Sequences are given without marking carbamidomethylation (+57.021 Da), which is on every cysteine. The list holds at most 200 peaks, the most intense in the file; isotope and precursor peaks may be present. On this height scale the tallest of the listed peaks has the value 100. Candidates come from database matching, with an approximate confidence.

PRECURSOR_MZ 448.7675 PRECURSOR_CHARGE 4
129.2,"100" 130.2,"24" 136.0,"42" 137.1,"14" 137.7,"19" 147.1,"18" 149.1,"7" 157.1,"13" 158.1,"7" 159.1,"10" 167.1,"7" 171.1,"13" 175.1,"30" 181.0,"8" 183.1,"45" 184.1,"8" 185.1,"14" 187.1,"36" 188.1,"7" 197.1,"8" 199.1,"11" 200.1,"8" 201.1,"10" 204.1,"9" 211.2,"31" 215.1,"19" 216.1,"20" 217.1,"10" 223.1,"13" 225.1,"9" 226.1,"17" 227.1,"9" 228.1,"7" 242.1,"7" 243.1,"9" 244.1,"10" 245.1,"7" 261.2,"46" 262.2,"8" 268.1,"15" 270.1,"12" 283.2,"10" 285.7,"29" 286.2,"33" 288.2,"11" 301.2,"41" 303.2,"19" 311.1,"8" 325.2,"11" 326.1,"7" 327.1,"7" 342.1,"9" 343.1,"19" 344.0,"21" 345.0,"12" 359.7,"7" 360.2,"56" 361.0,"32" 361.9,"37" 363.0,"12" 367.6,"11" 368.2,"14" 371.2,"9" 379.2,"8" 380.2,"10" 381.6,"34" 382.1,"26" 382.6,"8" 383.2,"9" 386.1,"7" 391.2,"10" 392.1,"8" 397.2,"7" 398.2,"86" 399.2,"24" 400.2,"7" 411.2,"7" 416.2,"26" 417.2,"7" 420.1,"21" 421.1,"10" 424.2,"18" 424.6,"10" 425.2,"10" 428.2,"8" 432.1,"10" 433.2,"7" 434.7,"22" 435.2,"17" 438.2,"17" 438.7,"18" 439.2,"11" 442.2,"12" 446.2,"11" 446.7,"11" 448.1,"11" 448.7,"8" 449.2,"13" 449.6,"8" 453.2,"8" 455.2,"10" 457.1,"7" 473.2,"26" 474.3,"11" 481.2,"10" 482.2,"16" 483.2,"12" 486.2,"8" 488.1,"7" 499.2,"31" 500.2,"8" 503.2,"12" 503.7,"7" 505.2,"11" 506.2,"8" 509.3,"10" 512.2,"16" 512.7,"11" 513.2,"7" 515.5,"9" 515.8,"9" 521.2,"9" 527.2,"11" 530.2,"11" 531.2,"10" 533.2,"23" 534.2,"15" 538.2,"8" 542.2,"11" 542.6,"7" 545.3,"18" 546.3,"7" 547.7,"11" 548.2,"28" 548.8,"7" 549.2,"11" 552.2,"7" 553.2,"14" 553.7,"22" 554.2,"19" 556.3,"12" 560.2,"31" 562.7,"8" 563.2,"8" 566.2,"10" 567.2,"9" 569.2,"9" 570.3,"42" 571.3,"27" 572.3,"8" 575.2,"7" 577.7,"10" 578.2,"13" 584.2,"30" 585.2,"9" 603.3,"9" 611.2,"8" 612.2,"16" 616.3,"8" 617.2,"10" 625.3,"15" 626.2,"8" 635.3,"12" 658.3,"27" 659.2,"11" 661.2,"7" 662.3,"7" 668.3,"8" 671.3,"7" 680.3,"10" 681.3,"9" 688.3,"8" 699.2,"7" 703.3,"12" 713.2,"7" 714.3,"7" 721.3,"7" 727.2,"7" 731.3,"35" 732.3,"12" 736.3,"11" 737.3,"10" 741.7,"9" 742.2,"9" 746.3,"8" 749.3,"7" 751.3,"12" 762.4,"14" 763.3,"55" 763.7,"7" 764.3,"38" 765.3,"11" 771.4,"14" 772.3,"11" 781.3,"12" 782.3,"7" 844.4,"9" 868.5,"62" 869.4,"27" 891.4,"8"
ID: TLKPGGAHIFTVPIVNK
Conf.: confident
Monoisotopic mass: 1791.0407 Da
Precursor error: +0.1 ppm
Intensity explained: 16%
Backbone bonds with an ion: 9 of 16
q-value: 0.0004
Protein's organism: Trichodesmium erythraeum
Order not shown by the fragments: T1-L2, K3-G6, I9-V12
Fragment ions:
m/z 129.2: y1-H2O
m/z 360.2: y3
m/z 261.2: y2
m/z 570.3: y5
m/z 187.1: a2
m/z 381.6: b8^2
m/z 584.2: y10^2
m/z 473.2: y4
m/z 343.1: b3 or y3-NH3
m/z 215.1: b2
m/z 554.2: b6
m/z 147.1: y1
m/z 625.3: b7
m/z 762.4: b8
m/z 474.3: y4 isotope
m/z 626.2: b7 isotope

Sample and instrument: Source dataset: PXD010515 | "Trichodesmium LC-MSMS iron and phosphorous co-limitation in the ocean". Species sampled: Trichodesmium erythraeum IMS101. Enzyme: trypsin. Spectra were acquired on Orbitrap Fusion. Low-resolution MS/MS; allow 0.5 m/z on fragment masses.